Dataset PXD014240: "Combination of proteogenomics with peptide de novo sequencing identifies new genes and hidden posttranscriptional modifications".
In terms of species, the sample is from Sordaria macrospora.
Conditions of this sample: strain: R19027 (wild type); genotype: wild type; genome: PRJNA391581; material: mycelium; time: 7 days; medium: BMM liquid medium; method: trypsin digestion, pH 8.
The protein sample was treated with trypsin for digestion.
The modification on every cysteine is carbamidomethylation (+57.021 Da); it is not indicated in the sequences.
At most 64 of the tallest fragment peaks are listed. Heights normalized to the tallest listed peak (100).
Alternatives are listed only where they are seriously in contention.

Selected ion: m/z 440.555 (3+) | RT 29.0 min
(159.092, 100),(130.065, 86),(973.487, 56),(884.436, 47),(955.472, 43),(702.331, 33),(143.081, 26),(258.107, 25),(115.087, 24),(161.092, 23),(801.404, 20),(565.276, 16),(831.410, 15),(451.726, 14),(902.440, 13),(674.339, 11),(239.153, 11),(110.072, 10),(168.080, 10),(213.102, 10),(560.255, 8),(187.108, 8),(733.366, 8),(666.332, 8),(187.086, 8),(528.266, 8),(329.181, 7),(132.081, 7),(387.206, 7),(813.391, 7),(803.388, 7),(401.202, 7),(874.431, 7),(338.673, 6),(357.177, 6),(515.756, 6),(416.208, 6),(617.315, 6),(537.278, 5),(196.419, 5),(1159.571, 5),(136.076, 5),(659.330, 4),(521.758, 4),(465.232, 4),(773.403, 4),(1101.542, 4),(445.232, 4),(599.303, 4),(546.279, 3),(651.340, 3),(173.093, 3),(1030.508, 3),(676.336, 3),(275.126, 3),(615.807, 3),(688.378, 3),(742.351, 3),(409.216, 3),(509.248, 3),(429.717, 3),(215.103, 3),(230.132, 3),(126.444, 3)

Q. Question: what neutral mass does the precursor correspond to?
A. With 1.00728 as the proton mass, (m/z − 1.00728) × 3 = 1318.643 Da.

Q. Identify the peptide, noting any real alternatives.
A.
- AADVAHHVTAWAA 0.99

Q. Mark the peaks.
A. y2 at 161.092; b2 at 143.081; b3 at 258.107; b4 at 357.177; b6 at 565.276; b7 at 702.331; b8 at 801.404; b8²⁺ at 401.202; b9 at 902.440; b9²⁺ at 451.726; b10 at 973.487; b11 at 1159.571; b12²⁺ at 615.807; y8-H2O at 874.431; b9-H2O at 884.436; b10-H2O at 955.472; a2 at 115.087; a4 at 329.181; a6 at 537.278; a7 at 674.339; a8 at 773.403; internal TA at 173.093; internal DV-CO at 187.108; internal DV at 215.103; internal HH at 275.126; internal HVTA at 409.216; internal VAHH at 445.232; imm(H) at 110.072; imm(W) at 159.092

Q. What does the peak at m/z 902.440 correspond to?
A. Ion b9 is the peak at m/z 902.440: the first 9 residues (AADVAHHVT), charge 1+.

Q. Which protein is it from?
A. PH domain-containing protein (SMACR_00211, A0A8S9A1B3), residues 124 to 136.

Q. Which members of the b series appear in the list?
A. b2, b3, b4, b6, b7, b8, b9, b10, b11 and b12.